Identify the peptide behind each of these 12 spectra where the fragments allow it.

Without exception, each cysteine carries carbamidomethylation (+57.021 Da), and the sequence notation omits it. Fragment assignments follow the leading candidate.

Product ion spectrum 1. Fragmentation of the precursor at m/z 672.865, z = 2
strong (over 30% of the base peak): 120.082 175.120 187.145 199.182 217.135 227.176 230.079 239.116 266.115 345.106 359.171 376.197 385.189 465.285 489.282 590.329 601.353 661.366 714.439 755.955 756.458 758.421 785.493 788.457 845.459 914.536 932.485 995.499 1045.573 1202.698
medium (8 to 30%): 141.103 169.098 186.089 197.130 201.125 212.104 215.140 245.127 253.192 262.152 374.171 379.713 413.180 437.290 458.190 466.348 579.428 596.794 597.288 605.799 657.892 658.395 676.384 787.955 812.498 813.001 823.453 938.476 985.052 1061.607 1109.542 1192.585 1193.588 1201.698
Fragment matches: no ion series assigned
Top hit: unassigned
Measured neutral mass: 1343.715 Da

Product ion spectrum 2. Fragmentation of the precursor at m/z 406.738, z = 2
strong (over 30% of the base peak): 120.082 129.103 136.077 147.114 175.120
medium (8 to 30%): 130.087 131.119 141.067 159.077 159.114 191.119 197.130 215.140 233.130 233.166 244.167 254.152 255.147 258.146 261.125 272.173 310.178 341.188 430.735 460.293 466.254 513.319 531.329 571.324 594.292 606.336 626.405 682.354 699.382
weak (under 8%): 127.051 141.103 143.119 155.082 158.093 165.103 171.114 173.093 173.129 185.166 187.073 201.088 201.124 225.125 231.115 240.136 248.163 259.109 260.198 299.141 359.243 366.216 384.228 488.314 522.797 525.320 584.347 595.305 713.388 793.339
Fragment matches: no ion series assigned
Top hit: not identified
Measured neutral mass: 811.461 Da

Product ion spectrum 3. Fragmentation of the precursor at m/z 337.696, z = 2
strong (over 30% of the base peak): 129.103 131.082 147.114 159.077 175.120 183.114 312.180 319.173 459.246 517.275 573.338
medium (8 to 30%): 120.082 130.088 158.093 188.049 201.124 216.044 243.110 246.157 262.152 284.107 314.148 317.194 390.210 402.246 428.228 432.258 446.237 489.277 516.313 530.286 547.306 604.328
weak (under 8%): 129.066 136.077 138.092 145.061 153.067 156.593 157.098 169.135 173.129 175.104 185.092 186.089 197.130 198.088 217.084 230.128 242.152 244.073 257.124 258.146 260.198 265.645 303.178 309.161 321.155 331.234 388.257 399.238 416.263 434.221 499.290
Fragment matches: 147.114 -> y1, 260.198 -> y2, 331.234 -> y3, 516.313 -> y5, 573.338 -> y6, 159.077 -> b2, 129.103 -> y1-H2O, 130.088 -> y1-NH3, 499.290 -> y5-NH3, 198.088 -> b3-H2O, 131.082 -> a2, 243.110 -> int(GGQ), 257.124 -> int(GQA), 314.148 -> int(GGQA)
Top hit: TGGQALK (highly likely, 85%)
Share of listed intensity explained: 30%
Measured neutral mass: 673.377 Da
Stretches of unproven order: G3-Q4

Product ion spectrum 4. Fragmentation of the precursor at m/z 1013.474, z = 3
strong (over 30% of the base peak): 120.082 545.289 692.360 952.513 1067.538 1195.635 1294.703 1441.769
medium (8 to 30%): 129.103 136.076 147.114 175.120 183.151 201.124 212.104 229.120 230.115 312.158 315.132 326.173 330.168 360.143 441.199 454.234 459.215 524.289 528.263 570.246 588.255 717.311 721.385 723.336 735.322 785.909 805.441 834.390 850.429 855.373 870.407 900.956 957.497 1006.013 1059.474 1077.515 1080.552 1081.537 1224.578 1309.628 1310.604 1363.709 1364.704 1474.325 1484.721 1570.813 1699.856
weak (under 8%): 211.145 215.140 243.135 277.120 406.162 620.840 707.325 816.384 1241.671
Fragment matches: 147.114 -> y1, 723.336 -> y6, 870.407 -> y7, 1080.552 -> y9, 1309.628 -> y12, 315.132 -> b3, 129.103 -> y1-H2O, 120.082 -> F immonium, 136.076 -> Y immonium
Top hit: ENAILEFYQQFSCVGGDPIFSESLCK (about even, 60%)
Measured neutral mass: 3037.400 Da

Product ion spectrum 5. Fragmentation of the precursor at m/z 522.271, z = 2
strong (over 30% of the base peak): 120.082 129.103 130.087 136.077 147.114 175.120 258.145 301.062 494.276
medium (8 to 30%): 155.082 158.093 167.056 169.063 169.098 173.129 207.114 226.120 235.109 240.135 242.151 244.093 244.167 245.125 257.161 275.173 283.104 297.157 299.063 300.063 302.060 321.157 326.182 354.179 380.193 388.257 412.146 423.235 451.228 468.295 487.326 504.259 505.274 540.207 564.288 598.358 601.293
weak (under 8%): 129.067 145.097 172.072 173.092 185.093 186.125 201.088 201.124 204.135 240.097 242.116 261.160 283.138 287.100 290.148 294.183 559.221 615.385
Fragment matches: no ion series assigned
Top hit: no reliable match
Measured neutral mass: 1042.527 Da

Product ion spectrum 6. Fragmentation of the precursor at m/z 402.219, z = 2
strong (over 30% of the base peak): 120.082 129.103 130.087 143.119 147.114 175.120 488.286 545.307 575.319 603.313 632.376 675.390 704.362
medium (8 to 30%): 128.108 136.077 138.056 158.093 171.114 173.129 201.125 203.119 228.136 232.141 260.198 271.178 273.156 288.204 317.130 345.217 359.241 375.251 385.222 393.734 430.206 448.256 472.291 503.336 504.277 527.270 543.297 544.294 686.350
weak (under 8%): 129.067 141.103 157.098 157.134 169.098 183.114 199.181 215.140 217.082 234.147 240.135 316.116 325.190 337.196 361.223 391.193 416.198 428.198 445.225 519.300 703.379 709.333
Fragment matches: 175.120 -> y1, 288.204 -> y2, 359.241 -> y3, 488.286 -> y4, 603.313 -> y5, 704.362 -> y6, 201.125 -> b2, 158.093 -> y1-NH3, 271.178 -> y2-NH3, 686.350 -> y6-H2O, 183.114 -> b2-H2O, 173.129 -> a2, 316.116 -> int(DEA)
Top hit: VTDEAIR (almost certain, 98%)
Share of listed intensity explained: 32%
Measured neutral mass: 802.423 Da
Stretches of unproven order: none

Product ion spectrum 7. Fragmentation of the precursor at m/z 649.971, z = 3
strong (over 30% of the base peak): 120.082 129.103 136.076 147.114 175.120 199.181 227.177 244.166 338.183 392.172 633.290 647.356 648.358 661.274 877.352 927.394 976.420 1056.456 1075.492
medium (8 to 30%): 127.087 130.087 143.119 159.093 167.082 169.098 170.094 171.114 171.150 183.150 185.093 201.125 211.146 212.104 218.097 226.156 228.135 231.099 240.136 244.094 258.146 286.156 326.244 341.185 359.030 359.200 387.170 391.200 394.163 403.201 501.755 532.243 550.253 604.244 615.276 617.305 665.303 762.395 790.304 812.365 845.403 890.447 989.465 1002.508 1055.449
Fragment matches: no ion series assigned
Top hit: no reliable match
Measured neutral mass: 1946.891 Da

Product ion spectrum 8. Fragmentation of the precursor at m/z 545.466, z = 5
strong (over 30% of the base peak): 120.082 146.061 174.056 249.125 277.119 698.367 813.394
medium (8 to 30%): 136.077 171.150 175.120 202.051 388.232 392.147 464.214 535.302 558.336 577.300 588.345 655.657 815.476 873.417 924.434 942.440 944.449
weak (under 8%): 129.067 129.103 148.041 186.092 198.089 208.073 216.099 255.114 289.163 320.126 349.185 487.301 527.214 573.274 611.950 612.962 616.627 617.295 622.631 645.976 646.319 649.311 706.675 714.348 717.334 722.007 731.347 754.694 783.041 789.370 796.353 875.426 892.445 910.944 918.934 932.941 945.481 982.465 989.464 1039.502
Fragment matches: no ion series assigned
Top hit: no reliable match
Measured neutral mass: 2722.294 Da

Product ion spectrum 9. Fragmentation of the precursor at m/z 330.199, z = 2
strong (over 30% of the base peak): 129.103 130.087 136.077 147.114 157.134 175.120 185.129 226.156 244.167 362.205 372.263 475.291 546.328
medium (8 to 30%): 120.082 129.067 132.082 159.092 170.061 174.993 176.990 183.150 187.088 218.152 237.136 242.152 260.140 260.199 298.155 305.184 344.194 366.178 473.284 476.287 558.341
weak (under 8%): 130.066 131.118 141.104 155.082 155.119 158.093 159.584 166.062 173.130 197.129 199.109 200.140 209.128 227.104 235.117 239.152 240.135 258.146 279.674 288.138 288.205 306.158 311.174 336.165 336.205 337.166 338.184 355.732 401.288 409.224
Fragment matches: no ion series assigned
Top hit: no peptide assigned
Measured neutral mass: 658.383 Da

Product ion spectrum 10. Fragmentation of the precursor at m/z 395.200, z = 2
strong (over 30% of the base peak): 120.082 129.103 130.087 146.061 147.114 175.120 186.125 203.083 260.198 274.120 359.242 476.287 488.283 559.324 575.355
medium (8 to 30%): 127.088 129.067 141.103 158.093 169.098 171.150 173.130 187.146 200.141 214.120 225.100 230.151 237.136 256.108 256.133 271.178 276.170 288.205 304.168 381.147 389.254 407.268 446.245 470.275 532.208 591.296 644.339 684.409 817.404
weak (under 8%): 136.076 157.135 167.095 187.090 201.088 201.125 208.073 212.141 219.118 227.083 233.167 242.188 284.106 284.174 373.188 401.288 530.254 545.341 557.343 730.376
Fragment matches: no ion series assigned
Top hit: no confident match
Measured neutral mass: 788.385 Da

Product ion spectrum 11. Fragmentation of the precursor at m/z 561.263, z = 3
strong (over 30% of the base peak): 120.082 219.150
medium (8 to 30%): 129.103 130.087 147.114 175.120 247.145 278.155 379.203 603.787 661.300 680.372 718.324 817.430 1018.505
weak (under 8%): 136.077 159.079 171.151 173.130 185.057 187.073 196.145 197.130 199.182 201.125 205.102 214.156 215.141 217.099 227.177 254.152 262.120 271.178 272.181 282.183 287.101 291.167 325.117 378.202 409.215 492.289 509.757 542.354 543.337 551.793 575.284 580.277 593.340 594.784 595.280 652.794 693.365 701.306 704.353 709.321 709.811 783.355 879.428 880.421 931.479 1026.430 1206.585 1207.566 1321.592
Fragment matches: no ion series assigned
Top hit: no reliable match
Measured neutral mass: 1680.767 Da

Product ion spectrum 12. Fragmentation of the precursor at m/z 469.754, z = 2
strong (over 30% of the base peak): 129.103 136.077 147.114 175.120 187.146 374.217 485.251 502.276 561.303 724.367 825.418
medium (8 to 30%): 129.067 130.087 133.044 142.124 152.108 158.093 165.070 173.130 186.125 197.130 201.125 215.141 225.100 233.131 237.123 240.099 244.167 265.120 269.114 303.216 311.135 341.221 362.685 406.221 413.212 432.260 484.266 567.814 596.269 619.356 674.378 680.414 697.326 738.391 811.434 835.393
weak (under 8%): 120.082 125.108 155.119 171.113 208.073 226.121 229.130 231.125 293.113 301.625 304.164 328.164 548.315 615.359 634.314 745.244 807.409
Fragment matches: 147.114 -> y1, 303.216 -> y2, 432.260 -> y3, 561.303 -> y4, 724.367 -> y5, 362.685 -> y5^2, 825.418 -> y6, 413.212 -> y6^2, 215.141 -> b2, 129.103 -> y1-H2O, 130.087 -> y1-NH3, 807.409 -> y6-H2O, 197.130 -> b2-H2O, 187.146 -> a2, 136.077 -> Y immonium
Top hit: LTYEERK (highly likely, 95%)
Share of listed intensity explained: 44%
Measured neutral mass: 937.493 Da
Stretches of unproven order: none

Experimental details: Species: Arabidopsis thaliana. For digestion, trypsin was used. The instrument was Q Exactive.